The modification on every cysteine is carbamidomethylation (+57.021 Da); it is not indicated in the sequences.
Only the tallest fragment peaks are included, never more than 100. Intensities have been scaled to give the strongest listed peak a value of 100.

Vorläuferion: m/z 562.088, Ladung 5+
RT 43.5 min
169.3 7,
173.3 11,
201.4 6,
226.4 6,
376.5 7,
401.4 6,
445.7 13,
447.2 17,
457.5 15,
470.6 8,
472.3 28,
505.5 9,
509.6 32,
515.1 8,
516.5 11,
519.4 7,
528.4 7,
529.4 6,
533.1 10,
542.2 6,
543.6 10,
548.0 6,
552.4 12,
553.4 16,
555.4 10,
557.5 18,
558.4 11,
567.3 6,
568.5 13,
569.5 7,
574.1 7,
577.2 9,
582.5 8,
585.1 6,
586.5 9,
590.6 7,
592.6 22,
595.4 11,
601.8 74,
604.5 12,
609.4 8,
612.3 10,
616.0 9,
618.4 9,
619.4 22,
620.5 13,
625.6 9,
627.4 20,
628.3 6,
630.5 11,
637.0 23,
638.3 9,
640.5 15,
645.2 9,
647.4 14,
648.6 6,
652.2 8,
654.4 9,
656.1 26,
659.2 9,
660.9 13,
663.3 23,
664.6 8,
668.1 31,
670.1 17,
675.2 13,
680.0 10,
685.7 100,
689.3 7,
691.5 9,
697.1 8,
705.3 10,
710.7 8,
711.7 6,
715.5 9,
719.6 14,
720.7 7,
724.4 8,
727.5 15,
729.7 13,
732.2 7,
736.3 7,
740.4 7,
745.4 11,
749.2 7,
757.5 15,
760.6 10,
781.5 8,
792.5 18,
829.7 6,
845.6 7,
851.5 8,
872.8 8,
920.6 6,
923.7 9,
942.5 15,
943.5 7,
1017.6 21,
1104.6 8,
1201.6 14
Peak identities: 685.7 y13^2; 601.8 y11^2; 509.6 y9^2; 637.0 y12^2; 663.3 y6; 1017.6 y9; 792.5 y7; 457.5 y13^3; 719.6 b13^2; 1201.6 y11; 1104.6 y10; 781.5 b7; 920.6 y8
Call: VSEQTHVKDDNLAPAPSPKEFGVGQR
Estimated probability: 0.99
Competing matches: none close
Molecular formula: C121H192N36O41 | Theoretical neutral mass: 2805.4046 Da | Explained intensity: 28% | Bonds covered: 9 of 25 | Taxon: Pogona vitticeps | Measured neutral mass: 2805.404 Da

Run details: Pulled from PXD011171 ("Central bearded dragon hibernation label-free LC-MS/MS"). The sample is from Pogona vitticeps. The digesting enzyme was trypsin. What were the spectra measured on? Orbitrap Fusion Lumos. Fragment masses are of low resolution, good to about 0.5 m/z.